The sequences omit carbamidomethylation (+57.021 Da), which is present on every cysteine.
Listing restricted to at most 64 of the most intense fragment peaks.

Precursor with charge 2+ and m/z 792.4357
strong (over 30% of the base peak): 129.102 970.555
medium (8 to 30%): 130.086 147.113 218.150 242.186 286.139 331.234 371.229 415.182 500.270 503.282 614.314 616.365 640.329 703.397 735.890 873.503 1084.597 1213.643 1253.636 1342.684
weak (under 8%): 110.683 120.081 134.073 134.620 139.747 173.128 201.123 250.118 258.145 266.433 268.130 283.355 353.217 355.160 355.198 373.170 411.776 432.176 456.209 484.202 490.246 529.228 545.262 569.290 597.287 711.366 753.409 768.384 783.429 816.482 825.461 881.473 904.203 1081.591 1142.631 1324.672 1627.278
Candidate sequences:
* IKEENPGISIGDIAK (firm)
Matched intensity: 80%
Bonds covered: 13 of 14
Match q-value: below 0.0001
Protein match: High mobility group protein B2 (A0A8P4G850)
Organism: Dicentrarchus labrax
Residues whose order the peaks leave open: G11-D12
Fragment annotation: 147.113 (y1) | 218.150 (y2) | 331.234 (y3) | 503.282 (y5) | 616.365 (y6) | 703.397 (y7) | 816.482 (y8) | 873.503 (y9) | 970.555 (y10) | 1084.597 (y11) | 1213.643 (y12) | 1342.684 (y13) | 735.890 (y14++) | 242.186 (b2) | 371.229 (b3) | 500.270 (b4) | 614.314 (b5) | 711.366 (b6) | 768.384 (b7) | 881.473 (b8) | 1081.591 (b10) | 1253.636 (b12) | 129.102 (y1-H2O) | 130.086 (y1-NH3) | 201.123 (y2-NH3) | 1324.672 (y13-H2O) | 353.217 (b3-H2O) | 597.287 (b5-NH3) | 783.429 (p-H2O++) | 258.145 (internal KE) | 286.139 (internal IGD) | 355.198 (internal PGIS) | 373.170 (internal SIGD)

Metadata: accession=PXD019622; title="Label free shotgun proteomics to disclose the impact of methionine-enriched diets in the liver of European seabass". The biological source of the sample is Dicentrarchus labrax. The sample: material: liver; time: 85 days of feeding. Digested with trypsin. The mass spectrometer used for acquisition was Q Exactive.